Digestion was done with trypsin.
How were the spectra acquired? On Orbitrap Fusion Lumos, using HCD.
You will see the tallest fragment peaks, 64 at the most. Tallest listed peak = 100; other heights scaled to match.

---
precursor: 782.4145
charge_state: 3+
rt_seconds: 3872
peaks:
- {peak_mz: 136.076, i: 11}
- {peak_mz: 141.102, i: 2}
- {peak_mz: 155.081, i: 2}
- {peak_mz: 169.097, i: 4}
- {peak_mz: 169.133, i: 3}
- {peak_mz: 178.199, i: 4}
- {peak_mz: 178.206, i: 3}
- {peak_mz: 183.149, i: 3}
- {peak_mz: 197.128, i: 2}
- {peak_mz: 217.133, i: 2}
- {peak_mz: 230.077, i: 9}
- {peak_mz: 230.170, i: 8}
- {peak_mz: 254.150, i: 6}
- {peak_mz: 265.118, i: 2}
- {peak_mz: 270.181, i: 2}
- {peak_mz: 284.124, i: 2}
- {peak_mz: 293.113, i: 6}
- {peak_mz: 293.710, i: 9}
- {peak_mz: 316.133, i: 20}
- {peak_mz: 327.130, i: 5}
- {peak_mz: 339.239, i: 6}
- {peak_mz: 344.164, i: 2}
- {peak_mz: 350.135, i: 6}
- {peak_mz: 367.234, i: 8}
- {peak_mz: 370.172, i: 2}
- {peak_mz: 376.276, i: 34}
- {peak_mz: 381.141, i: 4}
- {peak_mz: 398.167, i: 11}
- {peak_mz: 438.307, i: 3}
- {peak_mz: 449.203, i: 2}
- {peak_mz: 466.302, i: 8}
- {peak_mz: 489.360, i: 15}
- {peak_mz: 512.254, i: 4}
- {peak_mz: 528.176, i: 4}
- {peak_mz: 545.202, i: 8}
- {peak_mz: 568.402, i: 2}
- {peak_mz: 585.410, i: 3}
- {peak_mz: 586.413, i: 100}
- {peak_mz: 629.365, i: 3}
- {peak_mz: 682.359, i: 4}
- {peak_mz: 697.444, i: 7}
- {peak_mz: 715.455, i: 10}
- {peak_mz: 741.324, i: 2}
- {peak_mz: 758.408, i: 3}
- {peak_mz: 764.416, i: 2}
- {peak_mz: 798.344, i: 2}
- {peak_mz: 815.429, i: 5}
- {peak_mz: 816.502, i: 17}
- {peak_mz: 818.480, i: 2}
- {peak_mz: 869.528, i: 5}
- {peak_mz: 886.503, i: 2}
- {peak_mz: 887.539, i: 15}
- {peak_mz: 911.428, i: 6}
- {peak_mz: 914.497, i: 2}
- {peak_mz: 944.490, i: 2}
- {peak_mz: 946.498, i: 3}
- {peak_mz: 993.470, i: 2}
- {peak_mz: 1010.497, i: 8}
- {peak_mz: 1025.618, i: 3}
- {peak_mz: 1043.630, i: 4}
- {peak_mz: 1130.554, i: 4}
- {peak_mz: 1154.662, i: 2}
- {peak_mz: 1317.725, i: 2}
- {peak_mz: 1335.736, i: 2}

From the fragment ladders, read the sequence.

The precursor's neutral mass is 2344.222 Da, given m/z 782.4145 and charge 3+.

y ladder (C-terminus first), start = water + proton (19.018):
y1 376.276: +357.258 = K(+229.16)
y2 489.360: +113.084 = L/I
y3 586.413: +97.053 = P
y4 715.455: +129.042 = E
y5 816.502: +101.047 = T
y6 887.539: +71.037 = A
y ion 1043.630: +156.091 = a gap consistent with R, or G + V
y ion 1335.736: +292.106 = a gap consistent with E + Y
Final y -> MH+: 1009.49 = an unassigned stretch

b ladder (N-terminus first), start = proton (1.007):
b2 230.077: +229.070 = a gap consistent with D + N
b3 327.130: +97.053 = P
b4 398.167: +71.037 = A
b5 545.202: +147.035 = M(+15.99)
b7 741.324: +196.122 = a gap consistent with P + V
b8 798.344: +57.020 = G
b9 911.428: +113.084 = L/I
b10 1010.497: +99.069 = V

So far the sequence reads [gap 229.070]PAM[Oxidation][gap 196.122]GLV[gap 292.106][gap 156.091]ATEPLK[TMT6plex], with masses in place of the unread parts. L stands for leucine or isoleucine, which have the same mass.

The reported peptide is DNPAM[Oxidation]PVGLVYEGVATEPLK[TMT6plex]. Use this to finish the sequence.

- DN: calculated 229.070, observed 229.070
- PV: calculated 196.121, observed 196.122
- YE: calculated 292.106, observed 292.106
- GV: calculated 156.090, observed 156.091
Total: 2344.219 Da calculated, 2344.222 Da from the precursor.

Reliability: 99%
Assignments:
| m/z | ion |
|---|---|
| 136.08 | immonium Y |
| 141.10 | int PA-CO |
| 169.10 | int PA |
| 169.13 | int PV-CO |
| 197.13 | int PV |
| 230.08 | b2 |
| 230.17 | whole tag |
| 254.15 | int PVG |
| 265.12 | int YE-CO |
| 270.18 | int VGL |
| 293.11 | int YE |
| 293.71 | y3²⁺ |
| 316.13 | int PAM[Oxidation] |
| 327.13 | b3 |
| 344.16 | int M[Oxidation]PV |
| 350.14 | int YEG |
| 367.23 | int PVGL |
| 370.17 | a4 |
| 376.28 | y1 |
| 381.14 | b4-NH3 |
| 398.17 | b4 |
| 449.20 | int VYEG |
| 466.30 | int PVGLV |
| 489.36 | y2 |
| 512.25 | int PAM[Oxidation]PV |
| 528.18 | b5-NH3 |
| 545.20 | b5 |
| 568.40 | y3-H2O |
| 586.41 | y3 |
| 629.37 | int PVGLVY |
| 697.44 | y4-H2O |
| 715.46 | y4 |
| 741.32 | b7 |
| 798.34 | b8 |
| 816.50 | y5 |
| 869.53 | y6-H2O |
| 887.54 | y6 |
| 911.43 | b9 |
| 946.50 | b10-CH4SO |
| 993.47 | b10-NH3 |
| 1010.50 | b10 |
| 1025.62 | y8-H2O |
| 1043.63 | y8 |
| 1154.66 | y9-H2O |
| 1317.73 | y10-H2O |
| 1335.74 | y10 |